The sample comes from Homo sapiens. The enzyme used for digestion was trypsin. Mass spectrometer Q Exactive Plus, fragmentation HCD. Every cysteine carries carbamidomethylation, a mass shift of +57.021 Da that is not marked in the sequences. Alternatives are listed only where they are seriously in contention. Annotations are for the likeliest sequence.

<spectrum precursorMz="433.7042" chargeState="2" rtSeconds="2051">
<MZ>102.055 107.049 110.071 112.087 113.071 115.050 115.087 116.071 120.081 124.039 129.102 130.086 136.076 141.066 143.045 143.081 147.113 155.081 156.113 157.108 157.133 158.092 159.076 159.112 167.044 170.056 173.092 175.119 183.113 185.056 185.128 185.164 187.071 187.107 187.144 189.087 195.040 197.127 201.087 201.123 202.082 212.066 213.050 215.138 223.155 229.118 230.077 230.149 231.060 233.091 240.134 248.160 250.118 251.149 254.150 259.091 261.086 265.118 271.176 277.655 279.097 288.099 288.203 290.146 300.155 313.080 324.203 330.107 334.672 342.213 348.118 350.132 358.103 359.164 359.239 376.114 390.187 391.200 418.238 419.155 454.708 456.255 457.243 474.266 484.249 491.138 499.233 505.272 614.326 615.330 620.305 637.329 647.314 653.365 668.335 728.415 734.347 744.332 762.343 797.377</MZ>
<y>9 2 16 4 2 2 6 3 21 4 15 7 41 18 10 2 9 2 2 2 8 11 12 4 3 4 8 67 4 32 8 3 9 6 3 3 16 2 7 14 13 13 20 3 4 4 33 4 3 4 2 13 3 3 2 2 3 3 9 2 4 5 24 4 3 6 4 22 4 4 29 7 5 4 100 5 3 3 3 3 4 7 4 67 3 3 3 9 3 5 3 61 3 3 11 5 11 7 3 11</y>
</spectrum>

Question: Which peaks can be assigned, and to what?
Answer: 175.119 is y1 | 288.203 is y2 | 359.239 is y3 | 474.266 is y4 | 637.329 is y5 | 230.077 is b2 | 157.108 is y1-H2O | 158.092 is y1-NH3 | 271.176 is y2-NH3 | 342.213 is y3-NH3 | 456.255 is y4-H2O | 457.243 is y4-NH3 | 620.305 is y5-NH3 | 734.347 is y6-NH3 | 212.066 is b2-H2O | 213.050 is b2-NH3 | 376.114 is b3-NH3 | 491.138 is b4-NH3 | 202.082 is a2 | 157.133 is int. AL-CO | 159.076 is int. DA-CO | 185.128 is int. AL | 187.071 is int. DA | 279.097 is int. YD | 300.155 is int. DAL | 350.132 is int. YDA | 112.087 is immonium R-NH3 | 136.076 is immonium Y

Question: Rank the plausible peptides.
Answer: DNYDALR
Match confidence: 0.99

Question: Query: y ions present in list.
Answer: y1, y2, y3, y4 and y5.

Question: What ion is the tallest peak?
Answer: The peak at m/z 359.239 comes from y3, that is, the last 3 residues (ALR), charge 1+.

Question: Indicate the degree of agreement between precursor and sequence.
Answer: The calculated m/z comes out at 433.7038, for an error of +1.0 ppm.

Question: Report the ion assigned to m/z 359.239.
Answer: The ion y3 accounts for m/z 359.239: the last 3 residues (ALR), charge 1+.